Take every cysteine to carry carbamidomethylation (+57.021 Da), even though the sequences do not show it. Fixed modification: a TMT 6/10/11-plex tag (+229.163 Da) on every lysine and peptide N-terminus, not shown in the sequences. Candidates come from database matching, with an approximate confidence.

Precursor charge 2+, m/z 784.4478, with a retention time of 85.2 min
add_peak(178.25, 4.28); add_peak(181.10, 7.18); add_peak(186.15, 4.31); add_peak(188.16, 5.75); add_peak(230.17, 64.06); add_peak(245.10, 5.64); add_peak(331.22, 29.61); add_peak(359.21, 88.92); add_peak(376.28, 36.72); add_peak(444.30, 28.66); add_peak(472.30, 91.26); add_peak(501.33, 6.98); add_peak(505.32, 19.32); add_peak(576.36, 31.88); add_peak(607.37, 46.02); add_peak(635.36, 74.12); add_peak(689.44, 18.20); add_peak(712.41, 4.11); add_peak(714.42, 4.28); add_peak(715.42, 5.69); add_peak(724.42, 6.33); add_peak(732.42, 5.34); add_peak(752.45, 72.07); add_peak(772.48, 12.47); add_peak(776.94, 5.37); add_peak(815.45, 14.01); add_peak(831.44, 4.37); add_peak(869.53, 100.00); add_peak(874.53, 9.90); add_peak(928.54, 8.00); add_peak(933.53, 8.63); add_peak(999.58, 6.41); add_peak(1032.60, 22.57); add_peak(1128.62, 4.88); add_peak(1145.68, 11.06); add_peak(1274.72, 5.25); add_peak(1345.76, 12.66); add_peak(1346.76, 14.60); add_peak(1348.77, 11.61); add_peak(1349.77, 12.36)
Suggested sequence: ELYPM[Oxidation]IAEK
Confidence: 0.99
Elemental formula: C66[13C]8H120N12[15N]2O20S | Precursor error: +4.9 ppm | Explained intensity: 86% | Bonds covered: 8 of 8 | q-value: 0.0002 | Species: Desulfitobacterium hafniense
Ions assigned: 230.17 [cleaved tag], 245.10 [int. PM[Oxidation]], 331.22 [a_1], 359.21 [b_1], 376.28 [y_1], 444.30 [a_2], 472.30 [b_2], 505.32 [y_2], 576.36 [y_3], 607.37 [a_3], 635.36 [b_3], 689.44 [y_4], 732.42 [b_4], 752.45 [prec-CH4SO++], 772.48 [y_5-CH4SO], 815.45 [b_5-CH4SO], 869.53 [y_6-CH4SO], 928.54 [b_6-CH4SO], 933.53 [y_6], 999.58 [b_7-CH4SO], 1032.60 [y_7-CH4SO], 1128.62 [b_8-CH4SO], 1145.68 [y_8-CH4SO]

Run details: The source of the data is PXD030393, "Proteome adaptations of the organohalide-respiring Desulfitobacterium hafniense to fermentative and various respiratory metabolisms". Source organism: Desulfitobacterium hafniense DCB-2. Recorded for this sample: strain: DCB-2; material: cells; extract: OFF-Gel peptide fraction; fraction: 02. The proteins had been digested by trypsin. These are HCD spectra acquired on Orbitrap Fusion Lumos.